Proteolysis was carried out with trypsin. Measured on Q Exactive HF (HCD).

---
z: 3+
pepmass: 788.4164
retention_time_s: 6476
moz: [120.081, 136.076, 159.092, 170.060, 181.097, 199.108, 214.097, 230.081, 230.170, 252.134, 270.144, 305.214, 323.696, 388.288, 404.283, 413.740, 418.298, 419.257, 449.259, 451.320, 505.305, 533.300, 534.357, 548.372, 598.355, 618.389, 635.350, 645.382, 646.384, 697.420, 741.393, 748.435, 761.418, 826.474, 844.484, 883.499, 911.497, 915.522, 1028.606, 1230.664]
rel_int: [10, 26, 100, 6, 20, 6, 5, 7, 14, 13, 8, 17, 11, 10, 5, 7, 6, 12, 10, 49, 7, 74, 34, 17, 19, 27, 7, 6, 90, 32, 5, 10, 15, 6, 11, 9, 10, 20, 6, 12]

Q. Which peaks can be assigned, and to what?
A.
y_1 +K(+304.21): 451.320
y_2 +M(+15.99): 598.355
y_3 +Y: 761.418
b_1 +(+304.21)-N: 419.257
b_2 +N: 533.300
b_3 +L: 646.384
b_5 +PT: 844.484
b_6 +A: 915.522
b_7 +I: 1028.606
b_9 +SD: 1230.664
y_2-64: 534.357
y_3-64: 697.420
y_4-64: 883.499
b_5-18: 826.474
a_2: 505.305
a_3: 618.389
int PT-18: 181.097
int PT: 199.108
int PTA-18: 252.134
int PTA: 270.144
imm Y: 136.076
imm W: 159.092
tag ion: 305.214

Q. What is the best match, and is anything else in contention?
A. (+304.21)-NNLPTAISDWWYM(+15.99)K(+304.21) - almost certain, 99%

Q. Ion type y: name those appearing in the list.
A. y1, y2 and y3.

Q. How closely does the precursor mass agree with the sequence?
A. The calculated m/z equals 788.4165; accordingly, the error equals -0.1 ppm.